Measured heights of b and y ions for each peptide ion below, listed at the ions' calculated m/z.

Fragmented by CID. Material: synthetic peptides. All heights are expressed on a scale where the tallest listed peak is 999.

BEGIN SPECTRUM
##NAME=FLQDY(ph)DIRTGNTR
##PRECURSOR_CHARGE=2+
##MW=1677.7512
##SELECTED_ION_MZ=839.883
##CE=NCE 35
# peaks
m/z 261.160 I 20 = b2; m/z 276.167 I 20 = y2; m/z 352.694 I 20 = y6^2; m/z 389.218 I 30 = b3; m/z 409.236 I 180 = y7^2; m/z 447.231 I 110 = y4; m/z 466.749 I 70 = y8^2; m/z 504.245 I 80 = b4;
m/z 548.279 I 320 = y5; m/z 566.247 I 60 = b8^2; m/z 588.264 I 809 = y9^2; m/z 616.771 I 80 = b9^2; m/z 645.282 I 450 = b10^2; m/z 645.777 I 130 = y10^2; m/z 702.303 I 30 = b11^2; m/z 704.380 I 130 = y6;
m/z 709.807 I 50 = y11^2; m/z 747.275 I 90 = b5; m/z 752.827 I 40 = b12^2; m/z 766.349 I 160 = y12^2; m/z 817.464 I 999 = y7; m/z 862.302 I 280 = b6; m/z 932.491 I 60 = y8; m/z 975.386 I 50 = b7;
m/z 1131.487 I 200 = b8; m/z 1175.521 I 180 = y9; m/z 1232.535 I 20 = b9; m/z 1289.556 I 30 = b10; m/z 1290.547 I 90 = y10; m/z 1403.599 I 90 = b11; m/z 1418.606 I 40 = y11; m/z 1504.647 I 20 = b12;
m/z 1531.690 I 50 = y12
END SPECTRUM

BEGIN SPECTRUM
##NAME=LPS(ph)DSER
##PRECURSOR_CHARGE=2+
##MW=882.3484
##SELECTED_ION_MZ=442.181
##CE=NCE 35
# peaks
m/z 175.119 I 50 = y1; m/z 211.144 I 120 = b2; m/z 304.162 I 160 = y2; m/z 337.113 I 390 = y5^2; m/z 385.639 I 999 = y6^2; m/z 506.221 I 10 = y4; m/z 580.201 I 50 = b5; m/z 673.219 I 270 = y5;
m/z 709.244 I 20 = b6; m/z 770.272 I 130 = y6
END SPECTRUM

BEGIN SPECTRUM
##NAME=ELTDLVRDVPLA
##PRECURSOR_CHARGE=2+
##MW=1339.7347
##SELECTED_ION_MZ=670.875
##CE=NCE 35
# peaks
m/z 300.192 I 410 = y3; m/z 399.260 I 10 = y4; m/z 521.282 I 30 = b9^2; m/z 569.809 I 180 = b10^2; m/z 572.293 I 30 = b5; m/z 606.353 I 20 = y11^2; m/z 626.351 I 240 = b11^2; m/z 769.457 I 50 = y7;
m/z 827.462 I 20 = b7; m/z 882.541 I 10 = y8; m/z 942.489 I 20 = b8; m/z 997.568 I 20 = y9; m/z 1041.557 I 999 = b9; m/z 1098.615 I 30 = y10; m/z 1211.699 I 20 = y11
END SPECTRUM

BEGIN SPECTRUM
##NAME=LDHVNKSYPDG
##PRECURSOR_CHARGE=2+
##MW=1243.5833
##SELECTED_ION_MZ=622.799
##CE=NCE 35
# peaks
m/z 288.119 I 370 = y3; m/z 366.177 I 120 = b3; m/z 397.711 I 20 = b7^2; m/z 440.214 I 20 = y8^2; m/z 451.182 I 90 = y4; m/z 465.246 I 100 = b4; m/z 479.243 I 80 = b8^2; m/z 508.743 I 829 = y9^2;
m/z 527.769 I 100 = b9^2; m/z 538.214 I 70 = y5; m/z 566.257 I 220 = y10^2; m/z 579.289 I 190 = b5; m/z 585.283 I 999 = b10^2; m/z 666.309 I 50 = y6; m/z 707.383 I 50 = b6; m/z 780.352 I 250 = y7;
m/z 794.416 I 40 = b7; m/z 879.421 I 150 = y8; m/z 957.479 I 480 = b8; m/z 1016.480 I 20 = y9; m/z 1054.532 I 10 = b9
END SPECTRUM

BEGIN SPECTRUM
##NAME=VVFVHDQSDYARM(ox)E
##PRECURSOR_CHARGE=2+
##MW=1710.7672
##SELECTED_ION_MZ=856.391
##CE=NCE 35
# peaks
m/z 295.096 I 10 = y2; m/z 346.213 I 110 = b3; m/z 445.281 I 40 = b4; m/z 451.197 I 60 = y3; m/z 522.234 I 70 = y4; m/z 582.340 I 160 = b5; m/z 595.777 I 10 = b10^2; m/z 634.254 I 440 = y10^2;
m/z 683.788 I 240 = y11^2; m/z 685.297 I 400 = y5; m/z 697.367 I 210 = b6; m/z 709.347 I 250 = b12^2; m/z 757.322 I 619 = y12^2; m/z 782.864 I 240 = b13^2; m/z 800.324 I 90 = y6; m/z 806.857 I 110 = y13^2;
m/z 825.425 I 999 = b7; m/z 887.356 I 140 = y7; m/z 912.457 I 60 = b8; m/z 1015.415 I 240 = y8; m/z 1027.484 I 310 = b9; m/z 1130.442 I 470 = y9; m/z 1190.548 I 70 = b10; m/z 1261.585 I 90 = b11;
m/z 1267.501 I 400 = y10; m/z 1366.569 I 80 = y11; m/z 1417.686 I 40 = b12; m/z 1513.638 I 40 = y12
END SPECTRUM

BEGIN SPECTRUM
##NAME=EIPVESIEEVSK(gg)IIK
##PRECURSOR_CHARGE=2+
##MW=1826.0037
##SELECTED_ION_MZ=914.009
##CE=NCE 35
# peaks
m/z 373.281 I 60 = y3; m/z 439.255 I 10 = b4; m/z 568.298 I 20 = b5; m/z 615.419 I 120 = y4; m/z 655.330 I 50 = b6; m/z 694.885 I 50 = y11^2; m/z 702.451 I 230 = y5; m/z 768.414 I 30 = b7;
m/z 784.414 I 150 = b13^2; m/z 792.946 I 999 = y13^2; m/z 801.519 I 90 = y6; m/z 840.956 I 10 = b14^2; m/z 849.488 I 40 = y14^2; m/z 897.456 I 40 = b8; m/z 930.562 I 110 = y7; m/z 1026.499 I 40 = b9;
m/z 1059.604 I 230 = y8; m/z 1125.567 I 70 = b10; m/z 1172.688 I 70 = y9; m/z 1212.599 I 50 = b11; m/z 1259.721 I 140 = y10; m/z 1388.763 I 70 = y11; m/z 1454.737 I 20 = b12; m/z 1487.832 I 10 = y12;
m/z 1567.821 I 20 = b13; m/z 1584.884 I 40 = y13; m/z 1680.905 I 40 = b14
END SPECTRUM